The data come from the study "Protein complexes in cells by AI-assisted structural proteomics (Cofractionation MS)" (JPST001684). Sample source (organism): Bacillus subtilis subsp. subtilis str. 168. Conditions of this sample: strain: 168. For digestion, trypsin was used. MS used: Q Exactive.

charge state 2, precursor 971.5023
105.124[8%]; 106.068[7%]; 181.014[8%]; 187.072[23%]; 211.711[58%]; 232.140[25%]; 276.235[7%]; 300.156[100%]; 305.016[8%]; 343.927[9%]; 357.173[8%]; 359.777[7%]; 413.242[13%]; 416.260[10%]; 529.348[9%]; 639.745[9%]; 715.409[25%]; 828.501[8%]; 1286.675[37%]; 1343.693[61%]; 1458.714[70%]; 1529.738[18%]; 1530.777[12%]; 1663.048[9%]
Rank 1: GEILADGPSME(me)LGELALGR
Confidence in the match: 0.80
Next best: another sequence or form [0.20]
Measured neutral mass: 1940.990 Da
What each peak is: {"300.156": "b3", "1458.714": "y14", "1343.693": "y13", "1286.675": "y12", "715.409": "y7", "232.140": "y2", "187.072": "b2", "1529.738": "y15", "413.242": "b4", "416.260": "y4", "529.348": "y5", "828.501": "y8"}